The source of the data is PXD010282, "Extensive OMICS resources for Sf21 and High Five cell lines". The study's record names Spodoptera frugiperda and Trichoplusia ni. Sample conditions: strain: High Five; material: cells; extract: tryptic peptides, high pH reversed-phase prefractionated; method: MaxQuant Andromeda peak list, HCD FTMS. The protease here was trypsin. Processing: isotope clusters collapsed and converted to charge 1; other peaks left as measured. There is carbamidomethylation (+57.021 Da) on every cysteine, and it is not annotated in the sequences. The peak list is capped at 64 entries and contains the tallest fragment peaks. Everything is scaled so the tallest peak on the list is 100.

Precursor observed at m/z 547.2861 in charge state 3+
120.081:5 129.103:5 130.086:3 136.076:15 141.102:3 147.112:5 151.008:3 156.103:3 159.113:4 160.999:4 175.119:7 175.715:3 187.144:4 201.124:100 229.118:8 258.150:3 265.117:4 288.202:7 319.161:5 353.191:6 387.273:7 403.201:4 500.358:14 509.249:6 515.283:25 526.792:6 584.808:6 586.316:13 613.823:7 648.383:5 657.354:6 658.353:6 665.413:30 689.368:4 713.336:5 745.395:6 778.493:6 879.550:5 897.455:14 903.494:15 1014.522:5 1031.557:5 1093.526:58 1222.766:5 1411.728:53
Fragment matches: y1 at 147.112, y3 at 319.161, y5 at 515.283, y6 at 586.316, y9 at 903.494, y10 at 1031.557, y11^2 at 584.808, y14 at 1411.728, b2 at 229.118, y1-18 at 129.103, y1-17 at 130.086, y10-17 at 1014.522, a2 at 201.124, imm F at 120.081
Best match: DISVGHQGFLAPVGDK (very high, 99%)
Modified residues: none
Formula: C73H114N20O23
Calculated monoisotopic mass: 1638.8366 Da
Cleavages seen: 8 of 15
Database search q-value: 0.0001
Observed mass: 1638.836 Da
Order not shown by the fragments: D1-I2, S3-G5, G8-L10, P12-V13, G14-D15